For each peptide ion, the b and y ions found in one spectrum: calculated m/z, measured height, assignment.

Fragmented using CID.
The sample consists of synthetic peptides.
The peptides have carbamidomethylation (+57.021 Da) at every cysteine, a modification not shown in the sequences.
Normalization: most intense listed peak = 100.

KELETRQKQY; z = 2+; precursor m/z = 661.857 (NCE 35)
258.1448(3) [b2] | 310.1397(8) [y2] | 371.2289(6) [b3] | 438.2347(2) [y3] |
500.2715(24) [b4] | 507.2906(40) [b8(2+)] | 533.2880(27) [y8(2+)] | 571.3198(100) [b9(2+)] |
597.8093(65) [y9(2+)] | 722.3944(12) [y5] | 757.4203(19) [b6] | 823.4421(75) [y6] |
885.4789(21) [b7] | 952.4847(38) [y7] | 1013.5738(63) [b8] | 1065.5687(50) [y8] |
1194.6113(25) [y9]

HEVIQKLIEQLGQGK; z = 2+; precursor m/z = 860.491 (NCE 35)
267.1088(22) [b2] | 332.1928(12) [y3] | 366.1772(38) [b3] | 380.2034(6) [y7(2+)] |
389.2143(42) [y4] | 479.2613(34) [b4] | 481.2951(10) [b8(2+)] | 493.2875(4) [y9(2+)] |
502.2984(37) [y5] | 557.3350(19) [y10(2+)] | 607.3198(49) [b5] | 609.8457(16) [b10(2+)] |
621.3643(17) [y11(2+)] | 630.3569(47) [y6] | 666.3877(45) [b11(2+)] | 694.8984(25) [b12(2+)] |
727.4405(52) [y13(2+)] | 735.4148(42) [b6] | 758.9277(42) [b13(2+)] | 759.3995(100) [y7] |
787.4385(81) [b14(2+)] | 791.9618(50) [y14(2+)] | 848.4988(26) [b7] | 872.4836(47) [y8] |
961.5829(61) [b8] | 985.5677(83) [y9] | 1090.6255(81) [b9] | 1113.6626(53) [y10] |
1218.6841(17) [b10] | 1241.7212(39) [y11] | 1331.7682(46) [b11] | 1354.8053(35) [y12] |
1388.7897(16) [b12] | 1453.8737(32) [y13] | 1516.8481(14) [b13] | 1573.8696(22) [b14] |
1582.9163(1) [y14]

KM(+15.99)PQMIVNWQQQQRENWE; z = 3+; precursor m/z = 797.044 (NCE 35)
251.1281(1) [b4(2+)] | 276.1376(2) [b2] | 334.1397(13) [y2] | 367.1668(1) [y5(2+)] |
373.1904(3) [b3] | 422.7246(1) [b7(2+)] | 431.1961(3) [y6(2+)] | 448.1827(3) [y3] |
479.7461(2) [b8(2+)] | 495.2254(3) [y7(2+)] | 501.2490(2) [b4] | 559.2547(5) [y8(2+)] |
572.7857(8) [b9(2+)] | 577.2253(4) [y4] | 623.2840(11) [y9(2+)] | 632.2895(7) [b5] |
636.8150(11) [b10(2+)] | 700.8443(8) [b11(2+)] | 716.3237(16) [y10(2+)] | 733.3264(46) [y5] |
745.3735(8) [b6] | 764.8736(41) [b12(2+)] | 773.3451(9) [y11(2+)] | 828.9029(12) [b13(2+)] |
844.4420(12) [b7] | 861.3849(8) [y6] | 879.4213(5) [y13(2+)] | 906.9534(27) [b14(2+)] |
958.4849(7) [b8] | 971.4747(36) [b15(2+)] | 989.4435(8) [y7] | 1028.4962(100) [b16(2+)] |
1057.4973(21) [y16(2+)] | 1117.5021(8) [y8] | 1121.5359(36) [b17(2+)] | 1131.0150(5) [y17(2+)] |
1144.5642(4) [b9] | 1245.5607(3) [y9] | 1272.6228(3) [b10] | 1400.6814(1) [b11] |
1431.6400(1) [y10] | 1528.7399(1) [b12] | 1545.6830(1) [y11]

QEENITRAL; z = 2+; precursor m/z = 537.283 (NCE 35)
203.1390(9) [y2] | 258.1085(6) [b2] | 287.1896(1) [y5(2+)] | 344.2110(1) [y6(2+)] |
359.2401(27) [y3] | 387.1510(3) [b3] | 408.7323(3) [y7(2+)] | 436.2170(18) [b7(2+)] |
460.2878(100) [y4] | 471.7356(29) [b8(2+)] | 501.1940(2) [b4] | 573.3719(17) [y5] |
614.2780(6) [b5] | 687.4148(15) [y6] | 715.3257(3) [b6] | 816.4574(18) [y7] |
871.4268(5) [b7] | 942.4639(1) [b8] | 945.5000(1) [y8]

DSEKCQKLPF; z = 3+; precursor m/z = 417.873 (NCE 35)
166.0863(29) [y1] | 203.0663(17) [b2] | 230.6055(1) [b4(2+)] | 263.1390(29) [y2] |
310.6208(4) [b5(2+)] | 316.6920(3) [y5(2+)] | 332.1089(3) [b3] | 374.6501(4) [b6(2+)] |
376.2231(8) [y3] | 396.7073(51) [y6(2+)] | 438.6976(3) [b7(2+)] | 460.7548(27) [y7(2+)] |
495.2397(26) [b8(2+)] | 504.3181(12) [y4] | 525.2761(100) [y8(2+)] | 543.7661(70) [b9(2+)] |
568.7921(16) [y9(2+)] | 620.2344(1) [b5] | 632.3766(5) [y5] | 748.2930(1) [b6] |
792.4073(1) [y6] | 876.3880(1) [b7] | 920.5023(1) [y7] | 989.4720(1) [b8]

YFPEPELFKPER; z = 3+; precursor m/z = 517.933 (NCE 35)
175.1190(1) [y1] | 201.1108(1) [y3(2+)] | 265.1583(1) [y4(2+)] | 304.1616(1) [y2] |
311.1390(11) [b2] | 338.6925(1) [y5(2+)] | 395.2345(1) [y6(2+)] | 401.2143(1) [y3] |
408.1918(1) [b3] | 508.2822(1) [y8(2+)] | 529.3093(1) [y4] | 537.2344(1) [b4] |
572.8035(1) [y9(2+)] | 576.2922(1) [b9(2+)] | 621.3299(100) [y10(2+)] | 634.2871(1) [b5] |
676.3777(1) [y5] | 689.3399(1) [b11(2+)] | 694.8641(1) [y11(2+)] | 763.3297(1) [b6] |
789.4617(1) [y6] | 918.5043(1) [y7] | 1015.5571(1) [y8] | 1023.4822(1) [b8] |
1151.5771(1) [b9]

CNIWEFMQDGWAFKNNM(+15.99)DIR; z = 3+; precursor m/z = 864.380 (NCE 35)
275.0808(13) [b2] | 288.2030(12) [y2] | 388.1649(28) [b3] | 403.2299(1) [y3] |
453.7267(4) [y7(2+)] | 527.2609(3) [y8(2+)] | 550.2654(2) [y4] | 562.7795(9) [y9(2+)] |
574.2442(9) [b4] | 664.3083(1) [y5] | 684.3299(9) [y11(2+)] | 703.2868(13) [b5] |
741.8433(12) [y12(2+)] | 778.3512(8) [y6] | 805.8726(21) [y13(2+)] | 850.3552(8) [b6] |
871.3929(4) [y14(2+)] | 906.4462(4) [y7] | 907.3949(1) [b14(2+)] | 944.9271(84) [y15(2+)] |
964.4164(3) [b15(2+)] | 981.3958(4) [b7] | 1009.4484(100) [y16(2+)] | 1053.5146(2) [y8] |
1094.9556(7) [b17(2+)] | 1109.4543(4) [b8] | 1124.5518(4) [y9] | 1152.4690(4) [b18(2+)] |
1209.0110(1) [b19(2+)] | 1224.4812(3) [b9] | 1281.5027(1) [b10] | 1310.6310(1) [y10] |
1367.6525(3) [y11] | 1467.5820(2) [b11] | 1482.6794(1) [y12] | 1538.6191(1) [b12] |
1685.6875(1) [b13] | 1813.7825(1) [b14]

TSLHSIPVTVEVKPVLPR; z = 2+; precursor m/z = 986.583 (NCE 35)
302.1711(1) [b3] | 385.2558(1) [y3] | 439.2299(2) [b4] | 484.3242(1) [y4] |
518.2953(1) [b10(2+)] | 518.8293(1) [y9(2+)] | 526.2620(3) [b5] | 569.3531(1) [y10(2+)] |
581.3770(9) [y5] | 632.3508(1) [b12(2+)] | 639.3461(11) [b6] | 667.4138(1) [y12(2+)] |
696.3983(1) [b13(2+)] | 709.4719(4) [y6] | 723.9557(1) [y13(2+)] | 736.3988(1) [b7] |
767.4718(1) [y14(2+)] | 794.4589(1) [b15(2+)] | 808.5403(3) [y7] | 836.0012(8) [y15(2+)] |
892.5433(1) [y16(2+)] | 899.5273(1) [b17(2+)] | 936.5149(1) [b9] | 937.5829(5) [y8] |
1035.5834(2) [b10] | 1036.6514(2) [y9] | 1137.6990(5) [y10] | 1164.6259(3) [b11] |
1236.7675(1) [y11] | 1263.6943(3) [b12] | 1333.8202(100) [y12] | 1391.7893(7) [b13] |
1446.9043(5) [y13] | 1533.9363(7) [y14] | 1587.9105(1) [b15] | 1670.9952(1) [y15] |
1700.9945(2) [b16] | 1798.0472(1) [b17]

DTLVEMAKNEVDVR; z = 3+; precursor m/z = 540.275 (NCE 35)
175.1190(4) [y1] | 195.1108(1) [y3(2+)] | 217.0819(13) [b2] | 244.6450(6) [y4(2+)] |
274.1874(27) [y2] | 309.1663(4) [y5(2+)] | 330.1660(14) [b3] | 366.1878(5) [y6(2+)] |
389.2143(47) [y3] | 429.2344(18) [b4] | 430.2352(15) [y7(2+)] | 444.7284(8) [b8(2+)] |
465.7538(9) [y8(2+)] | 488.2827(36) [y4] | 501.7499(10) [b9(2+)] | 531.2740(37) [y9(2+)] |
558.2770(8) [b5] | 566.2712(36) [b10(2+)] | 595.7953(76) [y10(2+)] | 615.8054(46) [b11(2+)] |
617.3253(9) [y5] | 645.3295(74) [y11(2+)] | 673.3188(9) [b12(2+)] | 689.3174(15) [b6] |
701.8716(100) [y12(2+)] | 722.8530(4) [b13(2+)] | 731.3682(15) [y6] | 760.3546(12) [b7] |
859.4632(1) [y7] | 888.4495(6) [b8] | 930.5003(1) [y8] | 1002.4924(2) [b9] |
1131.5350(7) [b10]

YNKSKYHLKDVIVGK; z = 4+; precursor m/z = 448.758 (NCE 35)
136.0744(14) [Imm-Y] | 147.1128(8) [y1] | 152.1050(2) [y3(2+)] | 204.1343(22) [y2] |
208.6470(6) [y4(2+)] | 247.1239(1) [b4(2+)] | 253.4972(1) [y7(3+)] | 258.1812(3) [y5(2+)] |
262.1378(2) [b6(3+)] | 278.1135(11) [b2] | 291.1919(1) [y8(3+)] | 303.2027(72) [y3] |
307.8241(1) [b7(3+)] | 311.1714(3) [b5(2+)] | 315.6947(2) [y6(2+)] | 336.8782(7) [y9(3+)] |
345.5188(2) [b8(3+)] | 379.7422(8) [y7(2+)] | 388.2171(27) [b9(3+)] | 391.2326(21) [y10(3+)] |
392.7030(8) [b6(2+)] | 406.2085(6) [b3] | 416.2867(41) [y4] | 426.5594(30) [b10(3+)] |
433.9310(8) [y11(3+)] | 436.2842(21) [y8(2+)] | 459.5822(24) [b11(3+)] | 461.2325(10) [b7(2+)] |
462.9417(17) [y12(3+)] | 493.2405(3) [b4] | 497.2769(62) [b12(3+)] | 504.8137(14) [y9(2+)] |
505.6400(77) [y13(3+)] | 515.3552(26) [y5] | 517.7745(12) [b8(2+)] | 530.2997(15) [b13(3+)] |
543.6543(100) [y14(3+)] | 549.3069(14) [b14(3+)] | 581.8220(14) [b9(2+)] | 621.3355(8) [b5] |
630.3821(33) [y6] | 639.3355(21) [b10(2+)] | 650.3928(5) [y11(2+)] | 688.8697(44) [b11(2+)] |
693.9088(17) [y12(2+)] | 745.4117(19) [b12(2+)] | 758.4771(4) [y7] | 784.3988(2) [b6] |
794.9459(1) [b13(2+)] | 871.5612(2) [y8] | 921.4577(1) [b7] | 1034.5417(2) [b8]

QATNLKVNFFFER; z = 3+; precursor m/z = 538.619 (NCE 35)
175.1190(9) [y1] | 200.1030(4) [b2] | 226.1186(5) [y3(2+)] | 299.6528(19) [y4(2+)] |
301.1506(1) [b3] | 304.1616(12) [y2] | 373.1870(13) [y5(2+)] | 378.2242(2) [b7(2+)] |
415.1936(1) [b4] | 430.2085(11) [y6(2+)] | 435.2456(3) [b8(2+)] | 451.2299(100) [y3] |
479.7427(15) [y7(2+)] | 508.7798(3) [b9(2+)] | 543.7902(24) [y8(2+)] | 582.3140(1) [b10(2+)] |
598.2984(81) [y4] | 600.3322(20) [y9(2+)] | 656.3726(1) [b6] | 657.3537(30) [y10(2+)] |
707.8775(79) [y11(2+)] | 720.3695(4) [b12(2+)] | 743.3961(9) [y12(2+)] | 745.3668(38) [y5] |
755.4410(1) [b7] | 859.4097(32) [y6] | 869.4839(1) [b8] | 958.4781(12) [y7] |
1016.5524(1) [b9] | 1086.5731(1) [y8] | 1199.6571(1) [y9]